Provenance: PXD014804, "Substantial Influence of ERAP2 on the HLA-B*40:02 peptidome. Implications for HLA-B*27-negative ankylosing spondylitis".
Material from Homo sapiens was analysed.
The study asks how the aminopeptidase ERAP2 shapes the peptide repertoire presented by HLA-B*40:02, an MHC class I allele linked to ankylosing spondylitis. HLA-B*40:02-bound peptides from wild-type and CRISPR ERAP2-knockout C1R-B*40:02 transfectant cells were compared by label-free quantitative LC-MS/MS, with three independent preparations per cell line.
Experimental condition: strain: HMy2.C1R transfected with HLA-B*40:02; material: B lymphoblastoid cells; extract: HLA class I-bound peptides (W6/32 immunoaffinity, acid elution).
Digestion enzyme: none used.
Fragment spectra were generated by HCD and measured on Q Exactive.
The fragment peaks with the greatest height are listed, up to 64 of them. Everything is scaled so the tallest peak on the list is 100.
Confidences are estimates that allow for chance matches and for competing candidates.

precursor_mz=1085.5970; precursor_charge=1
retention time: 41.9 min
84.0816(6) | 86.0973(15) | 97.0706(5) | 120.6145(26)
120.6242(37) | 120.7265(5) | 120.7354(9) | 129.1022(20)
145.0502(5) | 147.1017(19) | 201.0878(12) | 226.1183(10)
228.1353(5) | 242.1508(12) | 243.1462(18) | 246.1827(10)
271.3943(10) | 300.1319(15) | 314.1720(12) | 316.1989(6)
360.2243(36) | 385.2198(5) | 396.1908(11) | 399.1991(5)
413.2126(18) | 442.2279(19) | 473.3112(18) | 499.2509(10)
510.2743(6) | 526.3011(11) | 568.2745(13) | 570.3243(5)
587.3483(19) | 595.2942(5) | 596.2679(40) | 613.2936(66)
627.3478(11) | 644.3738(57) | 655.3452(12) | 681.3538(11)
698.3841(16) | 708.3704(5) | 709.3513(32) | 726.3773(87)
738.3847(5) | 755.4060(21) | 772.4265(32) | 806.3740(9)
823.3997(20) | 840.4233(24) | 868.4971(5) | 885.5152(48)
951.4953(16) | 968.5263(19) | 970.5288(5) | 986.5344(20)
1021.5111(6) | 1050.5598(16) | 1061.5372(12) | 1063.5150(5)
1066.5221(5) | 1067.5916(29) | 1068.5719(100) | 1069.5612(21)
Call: AEIQGNINKV (near certain, 99%)
Elemental formula: C46H80N14O16
Mass error: +1.9 ppm
Share of listed intensity explained: 72%
Bond coverage: 8 of 9
Order not shown by the fragments: A1-E2
Assignments: 246.18: y2; 360.22: y3; 473.31: y4; 587.35: y5; 644.37: y6; 772.43: y7; 885.52: y8; 201.09: b2; 314.17: b3; 442.23: b4; 499.25: b5; 613.29: b6; 726.38: b7; 840.42: b8; 968.53: b9; 570.32: y5-NH3; 627.35: y6-NH3; 755.41: y7-NH3; 868.50: y8-NH3; 596.27: b6-NH3; 708.37: b7-H2O; 709.35: b7-NH3; 823.40: b8-NH3; 951.50: b9-NH3; 698.38: a7; 1067.59: precursor-H2O; 1068.57: precursor-NH3; 228.14: int(NI); 242.15: int(IQ); 243.15: int(NK); 300.13: int(QGN); 399.20: int(GNIN); 413.21: int(IQGN); 84.08: Imm-K-NH3; 86.10: Imm-L/I